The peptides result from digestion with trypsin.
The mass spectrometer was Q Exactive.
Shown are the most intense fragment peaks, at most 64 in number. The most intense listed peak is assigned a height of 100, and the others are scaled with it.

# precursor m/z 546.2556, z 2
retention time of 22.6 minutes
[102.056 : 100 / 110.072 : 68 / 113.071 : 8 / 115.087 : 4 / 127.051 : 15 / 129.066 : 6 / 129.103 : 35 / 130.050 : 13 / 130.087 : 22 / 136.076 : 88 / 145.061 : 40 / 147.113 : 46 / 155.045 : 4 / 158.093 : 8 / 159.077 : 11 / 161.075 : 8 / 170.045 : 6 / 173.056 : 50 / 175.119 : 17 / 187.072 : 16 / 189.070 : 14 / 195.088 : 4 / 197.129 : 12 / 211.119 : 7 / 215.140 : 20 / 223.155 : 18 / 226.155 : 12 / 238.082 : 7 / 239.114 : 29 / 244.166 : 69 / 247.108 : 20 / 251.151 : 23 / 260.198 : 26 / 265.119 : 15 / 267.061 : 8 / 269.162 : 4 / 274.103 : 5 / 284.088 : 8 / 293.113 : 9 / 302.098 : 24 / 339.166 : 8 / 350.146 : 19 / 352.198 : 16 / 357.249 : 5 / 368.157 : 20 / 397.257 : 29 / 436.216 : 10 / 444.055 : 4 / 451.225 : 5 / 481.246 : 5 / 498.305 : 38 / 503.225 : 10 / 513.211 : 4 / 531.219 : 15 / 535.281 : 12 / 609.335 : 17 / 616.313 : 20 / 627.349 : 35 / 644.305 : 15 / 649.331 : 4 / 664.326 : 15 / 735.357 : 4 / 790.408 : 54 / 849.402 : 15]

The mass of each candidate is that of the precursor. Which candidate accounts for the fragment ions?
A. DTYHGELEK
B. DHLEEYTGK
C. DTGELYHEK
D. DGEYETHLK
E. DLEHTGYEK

DGEYETHLK, candidate D. Count the b and y ions that match: 1 for A, 1 for B, 2 for C, 8 for D and 1 for E.

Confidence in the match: 0.99
Interpreted peaks: immonium E 102.056; immonium H 110.072; y1-H2O 129.103; y1-NH3 130.087; immonium Y 136.076; a2 145.061; y1 147.113; b2-H2O 155.045; int. GE-CO 159.077; b2 173.056; int. GE 187.072; int. TH-CO 211.119; int. HL-CO 223.155; int. TH 239.114; int. HL 251.151; y2 260.198; int. EY-CO 265.119; a3 274.103; b3-H2O 284.088; int. EY 293.113; b3 302.098; int. ETH-H2O 350.146; int. THL 352.198; int. ETH 368.157; y3 397.257; y7-H2O(2+) 451.225; y4 498.305; int. YETH 531.219; y5-H2O 609.335; y5 627.349; y6 790.408